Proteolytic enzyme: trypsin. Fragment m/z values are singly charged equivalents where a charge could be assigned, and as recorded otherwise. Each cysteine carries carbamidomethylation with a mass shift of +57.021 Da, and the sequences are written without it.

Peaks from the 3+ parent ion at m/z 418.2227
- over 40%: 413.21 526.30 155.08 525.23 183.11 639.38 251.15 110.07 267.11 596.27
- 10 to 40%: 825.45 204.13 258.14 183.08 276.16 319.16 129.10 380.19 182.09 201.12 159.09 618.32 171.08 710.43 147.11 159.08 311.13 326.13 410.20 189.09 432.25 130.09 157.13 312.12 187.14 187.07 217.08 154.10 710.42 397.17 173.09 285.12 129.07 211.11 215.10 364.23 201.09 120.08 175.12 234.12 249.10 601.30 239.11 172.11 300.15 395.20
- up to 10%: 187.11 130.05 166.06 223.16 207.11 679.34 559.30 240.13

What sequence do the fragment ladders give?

Given a precursor m/z of 418.2227 and a charge of 3+, the neutral mass equals 1251.646 Da.

y ladder, read from the C-terminal end, beginning with water plus a proton (19.018):
y1 147.11: +128.09 = K
y2 276.16: +129.05 = E
y3 413.21: +137.05 = H
y4 526.30: +113.09 = L/I
y5 639.38: +113.08 = L/I
y6 710.42: +71.04 = A
y7 825.45: +115.03 = D
Step from the final y ion to the whole peptide (MH+): 427.20 = an unread stretch

Together the steps give [gap 427.20]DALLHEK, with each open stretch written as its mass. Leu and Ile weigh the same, so both are written L.

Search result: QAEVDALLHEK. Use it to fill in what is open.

427.20: QAEV, 427.207 by calculation
Its calculated mass is 1251.646 Da, and the precursor gives 1251.646.

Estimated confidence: very strong, 99%
Marked peaks:
| m/z | ion |
|---|---|
| 147.11 | y1 +K |
| 276.16 | y2 +E |
| 413.21 | y3 +H |
| 207.11 | y3^2+ |
| 526.30 | y4 +L |
| 639.38 | y5 +L |
| 710.42 | y6 +A |
| 825.45 | y7 +D |
| 129.10 | y1-H2O |
| 130.09 | y1-NH3 |
| 258.14 | y2-H2O |
| 395.20 | y3-H2O |
| 182.09 | b2-H2O |
| 183.08 | b2-NH3 |
| 311.13 | b3-H2O |
| 312.12 | b3-NH3 |
| 410.20 | b4-H2O |
| 525.23 | b5-H2O |
| 596.27 | b6-H2O |
| 172.11 | a2 |
| 159.08 | int. DA-CO |
| 173.09 | int. AE-CO |
| 187.07 | int. DA |
| 187.11 | int. VD-CO |
| 201.09 | int. AE |
| 215.10 | int. VD |
| 223.16 | int. LH-CO |
| 239.11 | int. HE-CO |
| 249.10 | int. HE-H2O |
| 251.15 | int. LH |
| 267.11 | int. HE |
| 300.15 | int. AEV |
| 364.23 | int. LLH |
| 380.19 | int. LHE |
| 110.07 | H immonium |